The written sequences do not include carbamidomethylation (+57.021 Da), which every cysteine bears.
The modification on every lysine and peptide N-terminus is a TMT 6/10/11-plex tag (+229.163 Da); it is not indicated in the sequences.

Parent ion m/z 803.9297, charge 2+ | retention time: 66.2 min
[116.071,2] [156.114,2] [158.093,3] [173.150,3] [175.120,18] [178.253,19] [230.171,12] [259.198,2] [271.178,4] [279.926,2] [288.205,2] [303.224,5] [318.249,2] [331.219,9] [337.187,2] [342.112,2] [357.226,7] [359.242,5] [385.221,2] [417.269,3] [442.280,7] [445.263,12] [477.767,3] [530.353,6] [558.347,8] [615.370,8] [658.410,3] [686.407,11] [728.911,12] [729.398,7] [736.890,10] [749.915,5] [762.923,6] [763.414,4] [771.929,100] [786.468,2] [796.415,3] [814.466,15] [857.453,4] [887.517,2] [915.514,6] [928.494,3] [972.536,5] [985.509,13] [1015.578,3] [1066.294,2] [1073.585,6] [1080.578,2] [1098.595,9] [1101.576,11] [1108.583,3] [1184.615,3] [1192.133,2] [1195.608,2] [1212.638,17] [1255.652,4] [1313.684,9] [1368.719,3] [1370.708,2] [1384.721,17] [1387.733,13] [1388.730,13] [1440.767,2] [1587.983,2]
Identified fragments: 175.120: y1 +R, 288.205: y2 +L, 359.242: y3 +A, 331.219: b1 +T, 445.263: b2 +N, 558.347: b3 +L, 615.370: b4 +G, 686.407: b5 +A, 814.466: b6 +Q, 915.514: b7 +T, 972.536: b8 +G, 1101.576: b9 +E, 158.093: y1-NH3, 271.178: y2-NH3, 442.280: y4-CH4SO, 857.453: y8-CH4SO, 928.494: y9-CH4SO, 985.509: y10-CH4SO, 1098.595: y11-CH4SO, 1212.638: y12-CH4SO, 1184.615: b10-CH4SO, 1255.652: b11-CH4SO, 303.224: a1, 417.269: a2, 530.353: a3, 658.410: a5, 786.468: a6, 887.517: a7, 1073.585: a9, 771.929: parent-CH4SO²⁺, 230.171: tag ion
Putative peptide: TNLGAQTGEM[Oxidation]ALR
Posterior probability: 99%
Modifications: oxidation on M10
Elemental formula: C63[13C]4H116N19[15N]O23S
Calculated monoisotopic mass: 1605.8347 Da
Precursor mass error: +6.3 ppm
Backbone bonds with an ion: 12 of 12
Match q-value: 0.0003
Protein's organism: Desulfitobacterium hafniense
Measured neutral mass: 1605.845 Da
Specificity: one end was not made by the enzyme
Stretches of unproven order: none

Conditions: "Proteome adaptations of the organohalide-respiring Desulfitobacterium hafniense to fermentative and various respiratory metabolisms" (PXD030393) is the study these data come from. Species of origin: Desulfitobacterium hafniense DCB-2. Cleaved with trypsin. Peptides were fragmented with HCD and the spectra were recorded on Orbitrap Fusion Lumos.